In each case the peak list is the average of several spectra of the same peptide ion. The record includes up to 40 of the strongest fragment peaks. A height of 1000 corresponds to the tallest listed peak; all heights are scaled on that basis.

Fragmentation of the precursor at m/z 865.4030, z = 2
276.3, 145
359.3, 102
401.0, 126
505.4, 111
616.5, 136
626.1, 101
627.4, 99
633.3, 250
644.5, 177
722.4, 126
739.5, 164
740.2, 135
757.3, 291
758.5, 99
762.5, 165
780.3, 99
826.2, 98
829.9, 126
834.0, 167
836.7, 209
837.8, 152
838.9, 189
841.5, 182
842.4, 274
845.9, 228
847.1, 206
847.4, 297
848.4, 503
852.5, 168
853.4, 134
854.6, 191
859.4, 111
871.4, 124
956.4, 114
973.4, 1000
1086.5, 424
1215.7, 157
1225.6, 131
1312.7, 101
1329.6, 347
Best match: DTAINELNPEQNDTR
Probability: 0.99
Mods: none
Intensity explained: 54%
Bond coverage: 9 of 14
Source protein: Manganese transporter pdt1 (pdt1, Q10177)
Protein positions: 26-40
Organism: Schizosaccharomyces pombe
Residues whose order the peaks leave open: D1-I4, N12-D13, T14-R15
Peak assignments:
| m/z | ion |
|---|---|
| 276.3 | y2 |
| 401.0 | b4 |
| 505.4 | y4 |
| 626.1 | b6-H2O |
| 627.4 | b6-NH3 |
| 633.3 | y5 |
| 644.5 | b6 |
| 739.5 | b7-H2O |
| 757.3 | b7 |
| 762.5 | y6 |
| 842.4 | y7-NH3 |
| 859.4 | y7 |
| 871.4 | b8 |
| 956.4 | y8-NH3 |
| 973.4 | y8 |
| 1086.5 | y9 |
| 1215.7 | y10 |
| 1225.6 | b11 |
| 1329.6 | y11 |

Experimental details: Biological source: Schizosaccharomyces pombe. Fragmentation technique: CID. Fragment tolerance: 0.5 m/z.